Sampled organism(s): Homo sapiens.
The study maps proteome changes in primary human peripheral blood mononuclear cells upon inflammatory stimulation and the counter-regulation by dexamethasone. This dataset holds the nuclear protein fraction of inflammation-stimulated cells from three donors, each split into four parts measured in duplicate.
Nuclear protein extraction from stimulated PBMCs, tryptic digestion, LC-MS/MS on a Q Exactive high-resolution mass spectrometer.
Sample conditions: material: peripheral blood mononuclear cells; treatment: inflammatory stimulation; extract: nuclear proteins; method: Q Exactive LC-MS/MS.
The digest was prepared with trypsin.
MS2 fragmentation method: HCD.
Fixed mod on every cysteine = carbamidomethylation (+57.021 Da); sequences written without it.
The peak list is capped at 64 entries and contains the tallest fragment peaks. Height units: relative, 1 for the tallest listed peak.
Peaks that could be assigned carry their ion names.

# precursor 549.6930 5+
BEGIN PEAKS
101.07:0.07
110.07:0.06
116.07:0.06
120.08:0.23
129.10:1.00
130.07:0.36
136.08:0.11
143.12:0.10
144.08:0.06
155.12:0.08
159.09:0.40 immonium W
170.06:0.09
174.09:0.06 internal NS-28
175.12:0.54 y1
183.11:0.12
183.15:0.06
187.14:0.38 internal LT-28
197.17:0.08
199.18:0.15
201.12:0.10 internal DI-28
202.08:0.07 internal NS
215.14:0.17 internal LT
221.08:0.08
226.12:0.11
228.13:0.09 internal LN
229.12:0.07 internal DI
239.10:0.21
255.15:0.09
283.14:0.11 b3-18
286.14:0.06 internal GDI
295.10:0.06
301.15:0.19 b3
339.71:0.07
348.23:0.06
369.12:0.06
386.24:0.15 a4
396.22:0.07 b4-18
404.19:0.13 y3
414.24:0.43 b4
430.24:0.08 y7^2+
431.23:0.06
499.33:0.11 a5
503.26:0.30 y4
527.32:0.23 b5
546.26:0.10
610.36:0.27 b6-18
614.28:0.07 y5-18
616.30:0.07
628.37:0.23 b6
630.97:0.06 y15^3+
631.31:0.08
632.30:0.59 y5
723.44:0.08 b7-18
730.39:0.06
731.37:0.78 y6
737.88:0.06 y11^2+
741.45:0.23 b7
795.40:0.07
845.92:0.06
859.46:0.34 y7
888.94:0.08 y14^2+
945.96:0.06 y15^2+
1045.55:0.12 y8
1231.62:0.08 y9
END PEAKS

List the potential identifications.
KGDILTLLNSTNKDWWKVEVNDR
Confidence: 99%